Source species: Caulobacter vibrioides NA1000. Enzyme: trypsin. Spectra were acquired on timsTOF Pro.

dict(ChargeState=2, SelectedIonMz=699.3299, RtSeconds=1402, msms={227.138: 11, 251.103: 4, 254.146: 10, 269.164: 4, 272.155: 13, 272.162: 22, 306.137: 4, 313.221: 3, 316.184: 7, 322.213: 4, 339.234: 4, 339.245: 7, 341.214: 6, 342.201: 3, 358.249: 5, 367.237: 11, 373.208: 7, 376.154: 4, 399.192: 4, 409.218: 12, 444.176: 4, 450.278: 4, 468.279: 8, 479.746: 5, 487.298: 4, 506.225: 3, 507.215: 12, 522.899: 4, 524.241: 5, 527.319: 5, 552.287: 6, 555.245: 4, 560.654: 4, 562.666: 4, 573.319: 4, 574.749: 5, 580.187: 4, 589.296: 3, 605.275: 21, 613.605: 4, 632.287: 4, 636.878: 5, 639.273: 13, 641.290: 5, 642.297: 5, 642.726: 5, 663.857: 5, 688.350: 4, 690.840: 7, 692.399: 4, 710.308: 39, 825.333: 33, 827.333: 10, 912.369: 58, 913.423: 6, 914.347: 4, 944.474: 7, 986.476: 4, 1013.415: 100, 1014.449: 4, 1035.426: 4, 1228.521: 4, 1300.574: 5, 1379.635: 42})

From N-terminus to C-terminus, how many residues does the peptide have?
It has 13 residues.

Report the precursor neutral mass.
By the relation M = (m/z − 1.00728) × 2, M is 1396.645 Da.

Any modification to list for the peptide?
No, none to report.

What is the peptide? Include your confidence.
VATITSDADDYAR (confident, 99%)

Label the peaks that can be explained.
254.146,b3-H2O
272.162,b3
316.184,int. TIT
367.237,b4-H2O
409.218,y3
468.279,b5-H2O
507.215,y9 2+
524.241,y4
555.245,y10-NH3 2+
573.319,b6
605.275,y11-H2O 2+
639.273,y5
641.290,y12-NH3 2+
688.350,b7
710.308,y6
825.333,y7
912.369,y8
1013.415,y9

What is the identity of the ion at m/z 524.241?
That peak, m/z 524.241, is y4: the last 4 residues (DYAR), charge 1+.

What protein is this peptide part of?
Threonine--tRNA ligase (thrS, B8GZS7), residues 550 to 562.

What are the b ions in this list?
b3, b6 and b7.

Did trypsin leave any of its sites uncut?
Zero.